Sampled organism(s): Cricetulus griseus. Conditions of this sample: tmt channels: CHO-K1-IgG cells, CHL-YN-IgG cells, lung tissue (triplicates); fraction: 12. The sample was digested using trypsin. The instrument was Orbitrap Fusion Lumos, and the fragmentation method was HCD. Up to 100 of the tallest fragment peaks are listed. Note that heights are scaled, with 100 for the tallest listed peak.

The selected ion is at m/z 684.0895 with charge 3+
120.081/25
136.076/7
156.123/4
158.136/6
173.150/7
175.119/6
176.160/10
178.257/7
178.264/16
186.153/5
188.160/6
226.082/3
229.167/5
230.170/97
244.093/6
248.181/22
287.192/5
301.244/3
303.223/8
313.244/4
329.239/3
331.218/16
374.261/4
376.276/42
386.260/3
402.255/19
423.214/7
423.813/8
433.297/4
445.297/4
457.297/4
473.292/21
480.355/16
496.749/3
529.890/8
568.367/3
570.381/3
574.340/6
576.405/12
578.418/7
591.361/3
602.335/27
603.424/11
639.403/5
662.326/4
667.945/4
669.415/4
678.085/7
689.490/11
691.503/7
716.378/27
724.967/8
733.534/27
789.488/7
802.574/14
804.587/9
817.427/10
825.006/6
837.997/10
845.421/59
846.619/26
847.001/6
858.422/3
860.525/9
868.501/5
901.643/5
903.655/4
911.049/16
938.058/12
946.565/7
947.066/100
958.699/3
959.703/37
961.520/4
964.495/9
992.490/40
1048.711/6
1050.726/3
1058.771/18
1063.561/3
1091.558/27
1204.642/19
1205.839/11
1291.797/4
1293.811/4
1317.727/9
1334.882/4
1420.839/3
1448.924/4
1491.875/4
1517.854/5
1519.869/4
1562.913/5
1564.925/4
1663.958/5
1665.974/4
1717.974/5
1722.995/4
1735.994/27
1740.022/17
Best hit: [TMT6plex]-TAAENEFVLLK[TMT6plex]K[TMT6plex] - 99%
Theoretical neutral mass: 2049.2443 Da
Matched intensity: 59%
Observed mass: 2049.247 Da
Order not fixed by the main ion series: none
Annotated peaks:
mz,ion
376.276,y1 +K[TMT6plex]
733.534,y2 +K[TMT6plex]
846.619,y3 +L
423.813,y3^2
959.703,y4 +L
480.355,y4^2
1058.771,y5 +V
529.890,y5^2
1205.839,y6 +F
603.424,y6^2
1334.882,y7 +E
667.945,y7^2
1448.924,y8 +N
724.967,y8^2
789.488,y9^2 +E
825.006,y10^2 +A
860.525,y11^2 +A
331.218,b1 +[TMT6plex]-T
402.255,b2 +A
473.292,b3 +A
602.335,b4 +E
716.378,b5 +N
845.421,b6 +E
992.490,b7 +F
1091.558,b8 +V
1204.642,b9 +L
1317.727,b10 +L
837.997,b11^2 +K[TMT6plex]
303.223,a1
374.261,a2
445.297,a3
574.340,a4
817.427,a6
964.495,a7
1063.561,a8
678.085,parent-H2O^3
226.082,internal-EN-H2O
244.093,internal-EN
120.081,Imm-F
230.170,tag ion